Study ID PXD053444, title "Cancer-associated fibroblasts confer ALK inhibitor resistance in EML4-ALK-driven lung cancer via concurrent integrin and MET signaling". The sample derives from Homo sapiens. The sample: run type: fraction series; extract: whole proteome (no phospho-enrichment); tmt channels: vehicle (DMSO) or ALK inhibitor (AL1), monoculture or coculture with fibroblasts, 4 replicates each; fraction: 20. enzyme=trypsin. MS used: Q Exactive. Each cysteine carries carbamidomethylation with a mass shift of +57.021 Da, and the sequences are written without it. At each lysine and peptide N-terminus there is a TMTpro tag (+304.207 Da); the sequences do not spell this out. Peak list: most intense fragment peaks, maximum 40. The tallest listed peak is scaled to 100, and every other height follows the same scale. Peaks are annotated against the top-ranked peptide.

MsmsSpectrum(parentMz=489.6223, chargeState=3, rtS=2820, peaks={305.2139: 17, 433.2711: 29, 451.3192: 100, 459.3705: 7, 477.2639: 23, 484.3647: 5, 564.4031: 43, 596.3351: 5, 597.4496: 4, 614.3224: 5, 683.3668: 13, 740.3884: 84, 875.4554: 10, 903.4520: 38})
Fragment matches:
whole tag	305.2139
b1	433.2711
y1	451.3192
y2	564.4031
b2	596.3351
b3	683.3668
b4	740.3884
a5	875.4554
b5	903.4520
Best match: QYSGYLK
Probability correct: 0.99
Other possibilities: none
Modifications: only the fixed ones; Theoretical neutral mass: 1465.8426 Da; Precursor error: +1.7 ppm; Bonds covered: 6 of 6; Protein: Lysosomal protective protein (CTSA, P10619); Taxon: Homo sapiens; Precursor neutral mass: 1465.845 Da; Residues the ladder does not order: none